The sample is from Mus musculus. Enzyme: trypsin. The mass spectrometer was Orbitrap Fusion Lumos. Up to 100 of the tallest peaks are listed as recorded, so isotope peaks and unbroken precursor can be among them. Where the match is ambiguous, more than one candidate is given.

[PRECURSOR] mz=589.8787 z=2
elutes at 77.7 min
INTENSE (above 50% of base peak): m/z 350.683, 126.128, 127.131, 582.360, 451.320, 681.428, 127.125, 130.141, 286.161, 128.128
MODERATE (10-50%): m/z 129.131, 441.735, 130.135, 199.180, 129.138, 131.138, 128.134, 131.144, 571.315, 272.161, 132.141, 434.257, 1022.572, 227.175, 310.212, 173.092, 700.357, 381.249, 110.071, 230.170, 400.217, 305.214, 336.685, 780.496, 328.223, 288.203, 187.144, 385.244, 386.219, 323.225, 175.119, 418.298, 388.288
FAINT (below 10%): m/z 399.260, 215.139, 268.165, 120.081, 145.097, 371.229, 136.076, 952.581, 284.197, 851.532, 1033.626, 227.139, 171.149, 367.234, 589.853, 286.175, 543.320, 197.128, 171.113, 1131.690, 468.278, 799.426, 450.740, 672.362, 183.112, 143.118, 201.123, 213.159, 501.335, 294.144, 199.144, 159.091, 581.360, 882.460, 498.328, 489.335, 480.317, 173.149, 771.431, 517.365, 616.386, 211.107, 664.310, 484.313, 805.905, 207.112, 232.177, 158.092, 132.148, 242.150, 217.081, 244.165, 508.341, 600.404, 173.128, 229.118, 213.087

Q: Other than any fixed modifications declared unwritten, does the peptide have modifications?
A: Yes, the following: a TMTpro tag on K8.

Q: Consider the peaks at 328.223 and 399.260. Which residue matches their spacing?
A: The residue matching the gap of 71.037 is alanine (A), residue mass 71.037.

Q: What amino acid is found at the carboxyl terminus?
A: Lysine, i.e. K.

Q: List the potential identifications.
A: LITAVVMK(tmtpro)
Probability: 0.99

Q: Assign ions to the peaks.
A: y1 451.320; y2 582.360; y3 681.428; y4 780.496; y5 851.532; y6 952.581; b2 227.175; b3 328.223; b4 399.260; b5 498.328; y6-NH3++ 468.278; b3-H2O 310.212; b4-H2O 381.249; b5-H2O 480.317; a2 199.180; p-NH3++ 581.360; int. ITA-H2O 268.165; int. TAV 272.161; int. ITA 286.175; int. TAVV 371.229; int. ITAV 385.244; whole tag 305.214; reporter 126.128; reporter 127.125; reporter 127.131; reporter 128.128; reporter 128.134; reporter 129.131; reporter 129.138; reporter 130.135; reporter 130.141; reporter 131.138; reporter 131.144; reporter 132.141; reporter 132.148